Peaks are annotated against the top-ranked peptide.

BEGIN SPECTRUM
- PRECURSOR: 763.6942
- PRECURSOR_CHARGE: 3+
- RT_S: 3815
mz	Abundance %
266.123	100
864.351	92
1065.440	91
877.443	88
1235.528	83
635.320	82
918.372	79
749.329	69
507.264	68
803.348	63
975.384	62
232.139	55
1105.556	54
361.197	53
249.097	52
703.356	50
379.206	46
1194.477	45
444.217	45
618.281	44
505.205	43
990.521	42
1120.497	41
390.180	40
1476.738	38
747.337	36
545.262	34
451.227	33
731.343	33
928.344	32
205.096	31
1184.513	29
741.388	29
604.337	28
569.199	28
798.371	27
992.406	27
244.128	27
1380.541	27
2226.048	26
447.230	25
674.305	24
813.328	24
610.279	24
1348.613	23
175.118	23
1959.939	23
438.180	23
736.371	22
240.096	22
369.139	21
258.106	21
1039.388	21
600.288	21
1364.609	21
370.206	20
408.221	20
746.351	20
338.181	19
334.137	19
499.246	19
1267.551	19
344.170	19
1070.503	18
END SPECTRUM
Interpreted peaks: 266.123 is b2 | 864.351 is y7-CH4SO | 877.443 is b7 | 1235.528 is y10-CH4SO | 635.320 is b5 | 749.329 is y6-CH4SO | 507.264 is b4 | 1105.556 is b9 | 361.197 is b3-H2O | 249.097 is b2-NH3 | 379.206 is b3 | 990.521 is b8 | 1120.497 is y9-CH4SO | 1476.738 is b12 | 747.337 is b6-NH3 | 928.344 is y7 | 1184.513 is y9 | 992.406 is y8-CH4SO | 813.328 is y6 | 1348.613 is y11-CH4SO | 1959.939 is y16-CH4SO | 438.180 is y3 | 1039.388 is y8-NH3 | 370.206 is int. QLQ | 746.351 is b6-H2O | 499.246 is int. LQQE
Sequence: HQLQQELLDKQDM(+15.99)LDC(+57.02)MK 0.55; else HQLQQELLDKQDMLDC(+57.02)M(+15.99)K 0.40
Same sequence; the site is what is uncertain.

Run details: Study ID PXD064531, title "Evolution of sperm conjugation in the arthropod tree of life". Conditions of this sample: organism: Cuerna striata; material: spermatostyles (pooled from several males); extract: SDS-PAGE gel slice, in-gel tryptic digest; fraction: gel slice 2. The peptides result from digestion with trypsin. Instrument used: Orbitrap Fusion Lumos.